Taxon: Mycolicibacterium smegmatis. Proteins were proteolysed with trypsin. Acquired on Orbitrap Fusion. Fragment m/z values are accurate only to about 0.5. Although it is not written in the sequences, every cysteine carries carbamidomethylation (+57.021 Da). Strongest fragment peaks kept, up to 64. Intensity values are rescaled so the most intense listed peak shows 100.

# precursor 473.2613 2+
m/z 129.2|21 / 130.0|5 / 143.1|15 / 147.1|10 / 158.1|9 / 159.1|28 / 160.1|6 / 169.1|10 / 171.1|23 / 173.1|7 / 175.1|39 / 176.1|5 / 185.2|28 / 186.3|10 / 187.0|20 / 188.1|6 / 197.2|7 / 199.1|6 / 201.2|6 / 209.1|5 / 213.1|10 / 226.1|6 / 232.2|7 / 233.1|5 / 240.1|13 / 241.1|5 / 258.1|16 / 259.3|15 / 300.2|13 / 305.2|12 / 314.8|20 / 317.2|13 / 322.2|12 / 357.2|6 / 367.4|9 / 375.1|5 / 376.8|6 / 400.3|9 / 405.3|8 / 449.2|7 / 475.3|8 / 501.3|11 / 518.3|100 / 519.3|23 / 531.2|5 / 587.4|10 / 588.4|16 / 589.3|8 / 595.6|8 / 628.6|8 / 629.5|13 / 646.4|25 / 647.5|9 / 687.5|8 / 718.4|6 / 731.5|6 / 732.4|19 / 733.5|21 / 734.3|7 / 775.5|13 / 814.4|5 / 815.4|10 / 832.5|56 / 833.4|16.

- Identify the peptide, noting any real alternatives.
  LGEQPVFR, 99%

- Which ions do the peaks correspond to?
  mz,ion
143.1,a2
158.1,y1-NH3
171.1,b2
175.1,y1
300.2,b3
305.2,y2-NH3
322.2,y2
400.3,a4
501.3,y4-NH3
518.3,y4
519.3,y4 isotope
646.4,y5
647.5,y5 isotope
775.5,y6
814.4,y7-H2O
832.5,y7
833.4,y7 isotope

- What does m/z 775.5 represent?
  m/z 775.5: y6, the last 6 residues (EQPVFR), charge 1+.